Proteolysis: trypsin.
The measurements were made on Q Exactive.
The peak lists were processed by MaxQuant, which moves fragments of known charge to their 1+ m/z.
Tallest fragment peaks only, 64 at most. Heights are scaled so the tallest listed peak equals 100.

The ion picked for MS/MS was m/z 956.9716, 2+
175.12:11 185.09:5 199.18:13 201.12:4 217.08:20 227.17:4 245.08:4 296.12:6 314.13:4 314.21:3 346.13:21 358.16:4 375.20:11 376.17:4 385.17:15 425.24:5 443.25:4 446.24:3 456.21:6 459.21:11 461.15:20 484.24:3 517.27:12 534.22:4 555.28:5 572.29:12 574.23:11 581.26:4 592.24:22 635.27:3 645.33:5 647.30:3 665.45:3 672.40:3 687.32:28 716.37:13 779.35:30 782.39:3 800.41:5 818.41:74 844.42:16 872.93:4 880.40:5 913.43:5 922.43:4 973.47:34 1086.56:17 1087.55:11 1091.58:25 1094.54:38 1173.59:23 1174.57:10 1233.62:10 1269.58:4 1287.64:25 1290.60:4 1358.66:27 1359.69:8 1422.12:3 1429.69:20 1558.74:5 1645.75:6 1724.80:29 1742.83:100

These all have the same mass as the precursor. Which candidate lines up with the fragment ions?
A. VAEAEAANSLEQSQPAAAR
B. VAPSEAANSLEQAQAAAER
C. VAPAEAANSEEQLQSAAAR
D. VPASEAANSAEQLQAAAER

It is B, VAPSEAANSLEQAQAAAER. Looking at matched b and y ions, we get 2 for A, 18 for B, 3 for C and 14 for D.

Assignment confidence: 0.99
Peaks accounted for: 175.12 [y1 +R] | 375.20 [y3 +AE] | 446.24 [y4 +A] | 517.27 [y5 +A] | 645.33 [y6 +Q] | 716.37 [y7 +A] | 844.42 [y8 +Q] | 973.47 [y9 +E] | 1086.56 [y10 +L] | 1173.59 [y11 +S] | 1287.64 [y12 +N] | 1358.66 [y13 +A] | 1429.69 [y14 +A] | 1558.74 [y15 +E] | 1645.75 [y16 +S] | 1742.83 [y17 +P] | 484.24 [b5] | 555.28 [b6 +A] | 1724.80 [y17-H2O] | 185.09 [internal-PS] | 201.12 [internal-SL] | 217.08 [internal-SE] | 296.12 [internal-PSE-H2O] | 314.13 [internal-PSE] | 385.17 [internal-APSE]